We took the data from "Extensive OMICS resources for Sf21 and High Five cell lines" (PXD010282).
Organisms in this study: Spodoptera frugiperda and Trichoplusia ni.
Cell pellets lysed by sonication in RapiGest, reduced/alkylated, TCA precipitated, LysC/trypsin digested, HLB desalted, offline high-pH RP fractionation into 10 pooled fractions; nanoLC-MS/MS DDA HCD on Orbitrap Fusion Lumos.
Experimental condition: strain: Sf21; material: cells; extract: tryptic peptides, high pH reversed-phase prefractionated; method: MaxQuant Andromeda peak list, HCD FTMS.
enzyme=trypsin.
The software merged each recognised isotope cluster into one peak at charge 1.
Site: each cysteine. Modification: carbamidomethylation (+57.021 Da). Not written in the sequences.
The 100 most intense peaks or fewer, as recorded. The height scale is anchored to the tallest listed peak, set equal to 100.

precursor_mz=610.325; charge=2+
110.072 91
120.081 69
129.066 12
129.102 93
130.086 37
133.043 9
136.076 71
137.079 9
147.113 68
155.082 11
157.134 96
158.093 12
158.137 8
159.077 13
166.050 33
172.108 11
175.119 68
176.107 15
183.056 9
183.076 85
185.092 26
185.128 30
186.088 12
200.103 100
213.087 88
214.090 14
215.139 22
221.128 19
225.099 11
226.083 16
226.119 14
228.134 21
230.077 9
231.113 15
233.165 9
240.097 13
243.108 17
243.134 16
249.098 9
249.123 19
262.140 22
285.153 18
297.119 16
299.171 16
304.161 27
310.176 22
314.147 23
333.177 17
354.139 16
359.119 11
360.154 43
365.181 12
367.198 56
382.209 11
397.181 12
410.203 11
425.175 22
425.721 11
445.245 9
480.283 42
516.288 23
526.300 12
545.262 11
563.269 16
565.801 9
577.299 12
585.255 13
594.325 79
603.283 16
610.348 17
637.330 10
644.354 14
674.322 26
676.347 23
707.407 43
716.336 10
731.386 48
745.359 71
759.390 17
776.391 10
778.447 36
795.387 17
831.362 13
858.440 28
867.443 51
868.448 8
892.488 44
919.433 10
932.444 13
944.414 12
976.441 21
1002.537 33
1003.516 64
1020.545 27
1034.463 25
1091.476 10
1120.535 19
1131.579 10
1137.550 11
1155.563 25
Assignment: AQQNAINLGYK
Confidence: tentative, 50%
Other candidates: AQQNALNLGYK (tentative, 50%)
Interpreted peaks (best match):
ion	m/z
y1-H2O	129.10
y1-NH3	130.09
Y immonium	136.08
Y immonium 13C	137.08
y1	147.11
a2	172.11
b2-NH3	183.08
b2	200.10
int NLG	285.15
int NAI	299.17
y2	310.18
int QNA	314.15
y3	367.20
b4-NH3	425.18
y4	480.28
y5-NH3	577.30
y5	594.33
y6	707.41
y7	778.45
y8	892.49
y9-NH3	1003.52
y9	1020.55
y10-NH3	1131.58